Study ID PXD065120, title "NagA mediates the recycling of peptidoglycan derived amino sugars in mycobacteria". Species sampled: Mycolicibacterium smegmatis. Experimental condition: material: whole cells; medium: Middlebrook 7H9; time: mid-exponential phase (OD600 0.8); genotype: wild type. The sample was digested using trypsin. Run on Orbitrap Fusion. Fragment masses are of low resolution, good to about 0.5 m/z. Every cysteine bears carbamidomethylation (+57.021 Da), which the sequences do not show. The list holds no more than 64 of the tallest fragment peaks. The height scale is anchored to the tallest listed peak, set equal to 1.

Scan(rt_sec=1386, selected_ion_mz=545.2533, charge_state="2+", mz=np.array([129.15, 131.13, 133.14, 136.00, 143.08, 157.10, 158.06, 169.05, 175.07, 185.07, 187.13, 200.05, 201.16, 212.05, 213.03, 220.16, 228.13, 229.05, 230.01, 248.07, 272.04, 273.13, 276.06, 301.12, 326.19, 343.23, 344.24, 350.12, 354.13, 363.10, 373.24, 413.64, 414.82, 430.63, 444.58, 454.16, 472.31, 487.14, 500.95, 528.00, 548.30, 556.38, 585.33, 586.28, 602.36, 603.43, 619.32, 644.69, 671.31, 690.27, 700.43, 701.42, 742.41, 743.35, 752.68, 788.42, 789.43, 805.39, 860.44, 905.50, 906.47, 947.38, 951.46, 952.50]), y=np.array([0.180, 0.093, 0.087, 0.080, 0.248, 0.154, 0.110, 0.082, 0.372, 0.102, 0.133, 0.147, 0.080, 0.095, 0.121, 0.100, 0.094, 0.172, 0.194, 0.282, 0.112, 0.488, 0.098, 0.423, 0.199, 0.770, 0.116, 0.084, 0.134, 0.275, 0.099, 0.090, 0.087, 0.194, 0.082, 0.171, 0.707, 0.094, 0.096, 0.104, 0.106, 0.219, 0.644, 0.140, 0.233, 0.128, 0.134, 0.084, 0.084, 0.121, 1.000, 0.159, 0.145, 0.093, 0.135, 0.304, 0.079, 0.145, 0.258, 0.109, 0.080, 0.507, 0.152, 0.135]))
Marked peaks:
143.08  b2
157.10  y1-H2O
175.07  y1
212.05  b3-H2O
228.13  y2-H2O
230.01  b3
326.19  y3-NH3
343.23  y3
472.31  y4
487.14  b5-H2O
585.33  y5
586.28  y5 isotope
700.43  y6
701.42  y6 isotope
860.44  y7
947.38  y8
Sequence: AASCDIEPAR
Match confidence: confident, 99%
Mods: only the fixed ones | Monoisotopic mass: 1088.4921 Da | Bond coverage: 7 of 9 | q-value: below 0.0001 | Order not shown by the fragments: P8-A9